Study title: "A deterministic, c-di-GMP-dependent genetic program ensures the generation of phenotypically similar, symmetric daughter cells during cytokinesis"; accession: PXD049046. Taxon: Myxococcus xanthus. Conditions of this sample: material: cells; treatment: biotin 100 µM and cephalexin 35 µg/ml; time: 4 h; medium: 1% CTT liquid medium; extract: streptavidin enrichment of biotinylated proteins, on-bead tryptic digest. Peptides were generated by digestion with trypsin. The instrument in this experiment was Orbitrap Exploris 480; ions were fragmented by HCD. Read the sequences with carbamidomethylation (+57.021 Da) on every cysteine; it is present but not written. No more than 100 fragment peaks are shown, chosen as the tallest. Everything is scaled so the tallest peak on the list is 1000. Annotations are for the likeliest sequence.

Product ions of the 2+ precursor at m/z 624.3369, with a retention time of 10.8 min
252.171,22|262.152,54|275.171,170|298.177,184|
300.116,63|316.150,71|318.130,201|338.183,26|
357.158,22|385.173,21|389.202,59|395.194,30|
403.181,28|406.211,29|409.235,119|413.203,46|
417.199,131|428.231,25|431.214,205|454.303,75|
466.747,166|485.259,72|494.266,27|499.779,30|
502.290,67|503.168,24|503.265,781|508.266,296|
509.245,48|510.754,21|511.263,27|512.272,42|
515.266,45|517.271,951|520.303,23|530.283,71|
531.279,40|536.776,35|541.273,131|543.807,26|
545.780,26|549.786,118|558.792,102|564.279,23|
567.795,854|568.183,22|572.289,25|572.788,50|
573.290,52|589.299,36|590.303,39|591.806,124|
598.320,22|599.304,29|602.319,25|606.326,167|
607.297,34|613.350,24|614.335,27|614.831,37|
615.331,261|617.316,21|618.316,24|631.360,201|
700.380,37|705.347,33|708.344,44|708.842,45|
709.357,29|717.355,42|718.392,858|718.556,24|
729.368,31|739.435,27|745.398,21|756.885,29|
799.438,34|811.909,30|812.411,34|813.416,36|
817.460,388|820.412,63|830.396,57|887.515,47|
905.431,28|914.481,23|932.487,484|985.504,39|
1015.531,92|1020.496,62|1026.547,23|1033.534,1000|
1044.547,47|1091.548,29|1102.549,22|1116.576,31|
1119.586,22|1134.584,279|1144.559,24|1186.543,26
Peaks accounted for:
y10	1033.534
y10^2+	517.271
y7	718.392
y11^2+	567.795
y5	503.265
y9	932.487
y8	817.460
y10-H2O^2+	508.266
y11	1134.584
precursor-H2O^2+	615.331
b4	431.214
y6	631.360
internal-TTD	318.130
b3-H2O	298.177
y3	275.171
y9^2+	466.747
internal-TTDV	417.199
y8^2+	409.235
y11-H2O^2+	558.792
y10-H2O	1015.531
internal-TDV	316.150
b5	530.283
a5	502.290
b10	1044.547
b4-H2O	413.203
b5-H2O	512.272
y7-H2O	700.380
y11-H2O	1116.576
b6-H2O	599.304
y4	406.211
internal-TDVS	403.181
y6-NH3	614.335
internal-KPMA	428.231
y9-H2O	914.481
internal-PMAG	357.158
b6	617.316
Top hit: ITTDVSKPMAGK (99%)
Modified residues: none | Elemental formula: C53H94N14O18S | Calculated monoisotopic mass: 1246.6591 Da | Mass error: +0.1 ppm | Explained intensity: 76% | Backbone bonds with an ion: 10 of 11